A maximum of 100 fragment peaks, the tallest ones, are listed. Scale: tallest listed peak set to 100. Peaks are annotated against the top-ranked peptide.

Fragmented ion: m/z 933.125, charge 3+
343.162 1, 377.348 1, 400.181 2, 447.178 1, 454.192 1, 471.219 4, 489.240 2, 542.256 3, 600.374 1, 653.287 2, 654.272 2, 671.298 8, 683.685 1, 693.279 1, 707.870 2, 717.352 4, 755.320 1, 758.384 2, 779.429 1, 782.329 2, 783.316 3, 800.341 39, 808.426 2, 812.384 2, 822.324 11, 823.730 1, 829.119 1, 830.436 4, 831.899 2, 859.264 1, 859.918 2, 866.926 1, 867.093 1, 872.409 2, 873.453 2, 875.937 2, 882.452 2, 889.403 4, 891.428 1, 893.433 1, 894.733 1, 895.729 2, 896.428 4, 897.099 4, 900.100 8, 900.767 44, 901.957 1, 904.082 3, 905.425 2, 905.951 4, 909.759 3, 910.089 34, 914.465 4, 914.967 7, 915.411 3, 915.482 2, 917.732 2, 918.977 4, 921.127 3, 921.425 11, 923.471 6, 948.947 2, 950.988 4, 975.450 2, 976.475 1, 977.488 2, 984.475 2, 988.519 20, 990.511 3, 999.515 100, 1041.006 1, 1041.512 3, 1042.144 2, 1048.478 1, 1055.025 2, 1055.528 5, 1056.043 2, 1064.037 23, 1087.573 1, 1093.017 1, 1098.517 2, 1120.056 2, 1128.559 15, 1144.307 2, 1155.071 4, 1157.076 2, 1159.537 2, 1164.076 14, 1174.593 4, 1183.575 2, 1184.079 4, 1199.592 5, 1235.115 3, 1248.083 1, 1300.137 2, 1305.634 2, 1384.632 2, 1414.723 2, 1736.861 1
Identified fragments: no assignments
Peptide matches: not identified

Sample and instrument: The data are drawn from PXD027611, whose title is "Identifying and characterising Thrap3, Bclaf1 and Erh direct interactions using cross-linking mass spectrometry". Taxonomy: Mus musculus. Experimental condition: strain: mouse embryonic stem cells; material: nuclear extract; treatment: DSSO cross-linking; extract: anti-ARID1A immunoprecipitation, high-pH reversed-phase fractionated. Proteolytic enzyme: trypsin. The mass spectrometer used was Orbitrap Fusion Lumos, with CID as the fragmentation method.